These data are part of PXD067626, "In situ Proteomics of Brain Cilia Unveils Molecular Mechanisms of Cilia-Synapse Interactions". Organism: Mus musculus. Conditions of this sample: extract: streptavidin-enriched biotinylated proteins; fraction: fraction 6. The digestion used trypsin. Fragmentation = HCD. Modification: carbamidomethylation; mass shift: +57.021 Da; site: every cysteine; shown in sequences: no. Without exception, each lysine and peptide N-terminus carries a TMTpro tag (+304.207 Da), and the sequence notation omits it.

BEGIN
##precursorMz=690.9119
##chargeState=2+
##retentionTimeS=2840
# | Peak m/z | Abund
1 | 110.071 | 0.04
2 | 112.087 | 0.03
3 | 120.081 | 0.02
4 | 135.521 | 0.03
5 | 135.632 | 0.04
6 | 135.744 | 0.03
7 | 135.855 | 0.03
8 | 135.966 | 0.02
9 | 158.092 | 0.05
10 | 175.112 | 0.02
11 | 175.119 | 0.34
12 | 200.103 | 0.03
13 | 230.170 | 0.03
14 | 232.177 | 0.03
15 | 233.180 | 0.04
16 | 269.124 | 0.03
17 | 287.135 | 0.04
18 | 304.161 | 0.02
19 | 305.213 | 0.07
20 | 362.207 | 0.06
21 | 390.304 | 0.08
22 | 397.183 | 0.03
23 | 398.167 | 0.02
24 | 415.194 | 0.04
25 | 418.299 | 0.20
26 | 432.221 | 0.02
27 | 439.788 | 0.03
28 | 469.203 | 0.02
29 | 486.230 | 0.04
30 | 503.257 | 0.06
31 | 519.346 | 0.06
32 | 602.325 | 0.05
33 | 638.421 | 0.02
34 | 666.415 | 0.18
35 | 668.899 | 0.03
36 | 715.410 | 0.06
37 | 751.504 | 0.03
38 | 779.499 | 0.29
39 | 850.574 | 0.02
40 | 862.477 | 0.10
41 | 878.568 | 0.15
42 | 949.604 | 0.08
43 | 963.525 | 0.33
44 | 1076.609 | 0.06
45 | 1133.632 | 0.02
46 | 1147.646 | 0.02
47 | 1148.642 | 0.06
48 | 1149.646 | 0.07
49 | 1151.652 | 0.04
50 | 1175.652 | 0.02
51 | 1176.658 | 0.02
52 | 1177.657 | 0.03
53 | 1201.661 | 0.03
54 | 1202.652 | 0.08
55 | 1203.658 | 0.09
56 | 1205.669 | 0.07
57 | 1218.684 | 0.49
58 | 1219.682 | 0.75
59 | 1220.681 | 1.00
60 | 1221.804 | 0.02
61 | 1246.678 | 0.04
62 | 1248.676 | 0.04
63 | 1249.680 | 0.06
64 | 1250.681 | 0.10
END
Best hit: ITFLVAQER
Assignment confidence: near certain
Calculated mass: 1379.8097 Da
Precursor mass error: -0.4 ppm
Cleavages seen: 8 of 8
Measured neutral mass: 1379.809 Da
Ions assigned: 175.119 is y1, 304.161 is y2, 432.221 is y3, 503.257 is y4, 602.325 is y5, 715.410 is y6, 862.477 is y7, 963.525 is y8, 418.299 is b1, 519.346 is b2, 666.415 is b3, 779.499 is b4, 878.568 is b5, 949.604 is b6, 158.092 is y1-NH3, 287.135 is y2-NH3, 415.194 is y3-NH3, 486.230 is y4-NH3, 390.304 is a1, 638.421 is a3, 751.504 is a4, 850.574 is a5, 362.207 is int(TFL), 112.087 is R-NH3 immonium, 120.081 is F immonium, 305.213 is whole tag